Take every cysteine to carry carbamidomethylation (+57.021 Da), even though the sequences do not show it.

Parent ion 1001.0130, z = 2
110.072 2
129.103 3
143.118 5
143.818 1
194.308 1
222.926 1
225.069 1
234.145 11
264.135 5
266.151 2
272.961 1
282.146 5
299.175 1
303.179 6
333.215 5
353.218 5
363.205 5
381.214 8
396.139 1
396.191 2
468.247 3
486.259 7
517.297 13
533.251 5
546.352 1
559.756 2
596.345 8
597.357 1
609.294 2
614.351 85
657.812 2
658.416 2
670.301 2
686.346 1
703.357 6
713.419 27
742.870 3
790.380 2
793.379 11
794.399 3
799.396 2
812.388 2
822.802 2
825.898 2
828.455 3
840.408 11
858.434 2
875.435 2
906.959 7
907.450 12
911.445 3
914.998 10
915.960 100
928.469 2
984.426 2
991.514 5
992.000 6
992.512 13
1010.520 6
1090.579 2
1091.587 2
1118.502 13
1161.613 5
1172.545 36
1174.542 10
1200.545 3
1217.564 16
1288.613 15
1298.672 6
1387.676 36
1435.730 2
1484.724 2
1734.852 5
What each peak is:
110.072  immonium H
129.103  y1-H2O
143.118  a2
234.145  y2
264.135  internal-PPS-H2O
282.146  internal-PPS
333.215  y3
381.214  internal-VPPS
396.191  internal-PPSN
468.247  internal-PPSVS
517.297  y5
596.345  y6-H2O
614.351  y6
670.301  internal-PPSNHH
703.357  b7
713.419  y7
742.870  b14++
825.898  b16-H2O++
828.455  y8
840.408  b8
858.434  y16-H2O++
875.435  b17-H2O++
906.959  y17-H2O++
907.450  y17-NH3++
911.445  b9
915.960  y17++
991.514  y9
992.000  parent-H2O++
992.512  parent-NH3++
1010.520  b10
1090.579  y10
1091.587  y10 M+1
1161.613  y11
1288.613  b12
1298.672  y12
1387.676  b13
1435.730  y13
1484.724  b14
Peptide: GLPPSNHHAVYDVPPSVSK
Confidence in the match: very strong
Elemental formula: C90H137N25O27 | Calculated monoisotopic mass: 2000.0116 Da | Mass error: -0.1 ppm | Protein match: Breast cancer anti-estrogen resistance protein 1 (BCAR1, P56945) | Position in protein: 296-314 | Taxon: Homo sapiens

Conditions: The sample under study is from Homo sapiens. Conditions of this sample: strain: HUVEC; material: endothelial cell lysate immunoprecipitate; treatment: VEGF; time: 60 min; method: nanoLC-MS/MS Q Exactive, label-free DDA. For digestion, trypsin was used. Fragmentation by HCD.